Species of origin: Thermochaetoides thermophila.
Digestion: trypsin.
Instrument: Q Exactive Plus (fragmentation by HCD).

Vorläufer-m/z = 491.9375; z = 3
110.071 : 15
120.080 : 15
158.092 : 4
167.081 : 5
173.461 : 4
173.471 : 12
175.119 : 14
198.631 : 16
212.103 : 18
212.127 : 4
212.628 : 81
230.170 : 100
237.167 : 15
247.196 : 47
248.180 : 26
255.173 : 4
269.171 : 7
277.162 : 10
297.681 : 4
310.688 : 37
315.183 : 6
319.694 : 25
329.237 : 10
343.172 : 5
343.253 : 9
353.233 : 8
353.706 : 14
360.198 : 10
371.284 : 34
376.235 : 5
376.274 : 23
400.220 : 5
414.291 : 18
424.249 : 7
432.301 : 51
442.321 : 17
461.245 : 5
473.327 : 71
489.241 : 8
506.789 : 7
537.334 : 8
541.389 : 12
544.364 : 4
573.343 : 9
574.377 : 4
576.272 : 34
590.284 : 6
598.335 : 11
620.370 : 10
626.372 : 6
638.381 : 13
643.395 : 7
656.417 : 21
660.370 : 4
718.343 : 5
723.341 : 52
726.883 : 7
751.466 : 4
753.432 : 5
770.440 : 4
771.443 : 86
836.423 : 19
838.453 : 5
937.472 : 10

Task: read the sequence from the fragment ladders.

For the precursor at m/z 491.9375 in charge state 3+, the neutral mass is 1472.791 Da.

From the C-terminus, the y series, with water plus one proton (19.018) as its origin:
y1 175.119: +156.101 = R
y3 360.198: +185.079 = a gap that may be A + N, or G + Q (this step gives no order)
y4 489.241: +129.043 = E
y5 576.272: +87.031 = S
y6 723.341: +147.069 = F
y7 836.423: +113.082 = L/I
y8 937.472: +101.049 = T
MH+ exceeds the last y ion by 536.33, corresponding to an unresolved gap

Series: b; read from: N-terminus; start: a proton (1.007):
b1 424.249: +423.242 = H(+57.02) with the terminal +229.16
b2 537.334: +113.085 = L/I
b3 638.381: +101.047 = T
b4 751.466: +113.085 = L/I

Putting the steps together: [TMT6plex]-H[Carbamidomethyl]LTLFSE[185.079 Da]R. This is not a full sequence. L = Leu or Ile.

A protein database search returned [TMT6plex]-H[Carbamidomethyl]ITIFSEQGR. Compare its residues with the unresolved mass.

185.079 Da is QG, whose residues add up to 185.080.
Whole peptide: calculated 1472.794 Da, measured 1472.791.

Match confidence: very likely, 90%
Peak annotations: imm H (110.071); imm F (120.080); y(1)-NH3 (158.092); y(1) (175.119); b(1)++ (212.628); intact tag (230.170); b(2)++ (269.171); b(3)-H2O++ (310.688); b(3)++ (319.694); y(3)-NH3 (343.172); y(3) (360.198); b(4)++ (376.235); b(1) (424.249); y(4) (489.241); b(2) (537.334); y(5) (576.272); b(3)-H2O (620.370); b(3) (638.381); y(6) (723.341); b(4) (751.466); y(7) (836.423); y(8) (937.472)